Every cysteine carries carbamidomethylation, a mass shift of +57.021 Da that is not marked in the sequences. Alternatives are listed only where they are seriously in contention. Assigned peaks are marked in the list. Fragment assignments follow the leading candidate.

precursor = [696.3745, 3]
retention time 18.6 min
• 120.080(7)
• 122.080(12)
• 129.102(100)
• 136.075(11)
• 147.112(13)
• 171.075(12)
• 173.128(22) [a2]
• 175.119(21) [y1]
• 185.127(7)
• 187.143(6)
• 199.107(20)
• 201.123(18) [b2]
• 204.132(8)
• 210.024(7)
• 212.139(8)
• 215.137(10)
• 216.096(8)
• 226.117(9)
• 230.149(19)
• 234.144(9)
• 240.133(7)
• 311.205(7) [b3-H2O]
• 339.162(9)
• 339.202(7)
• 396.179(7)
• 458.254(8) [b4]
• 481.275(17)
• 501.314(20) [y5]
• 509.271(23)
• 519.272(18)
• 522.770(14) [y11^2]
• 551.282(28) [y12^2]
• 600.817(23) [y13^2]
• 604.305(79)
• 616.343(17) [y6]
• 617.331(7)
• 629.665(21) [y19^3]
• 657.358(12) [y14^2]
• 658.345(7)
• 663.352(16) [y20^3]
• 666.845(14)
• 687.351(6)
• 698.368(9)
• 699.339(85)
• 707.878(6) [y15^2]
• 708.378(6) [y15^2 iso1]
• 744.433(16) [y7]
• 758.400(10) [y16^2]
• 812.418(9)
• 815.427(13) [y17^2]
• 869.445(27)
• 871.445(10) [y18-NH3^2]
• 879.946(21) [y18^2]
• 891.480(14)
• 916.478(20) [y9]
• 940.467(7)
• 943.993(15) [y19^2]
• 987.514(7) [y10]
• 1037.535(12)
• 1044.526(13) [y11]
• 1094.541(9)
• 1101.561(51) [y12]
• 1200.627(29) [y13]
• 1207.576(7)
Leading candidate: VTKENTTIVGGAGDKDAIAAR
Estimated confidence: very strong, 99%
Elemental formula: C87H151N27O32
Monoisotopic mass: 2086.1018 Da
Bond coverage: 16 of 20
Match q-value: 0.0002
Precursor neutral mass: 2086.102 Da
Stretches of unproven order: G13-D14, A17-A20

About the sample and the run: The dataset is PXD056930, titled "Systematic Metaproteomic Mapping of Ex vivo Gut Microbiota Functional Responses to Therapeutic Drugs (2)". The sample: organism: human gut metagenome; material: feces (ex vivo cultured gut microbiota). Peptides were generated by digestion with trypsin. Instrument: Orbitrap Exploris 480, HCD.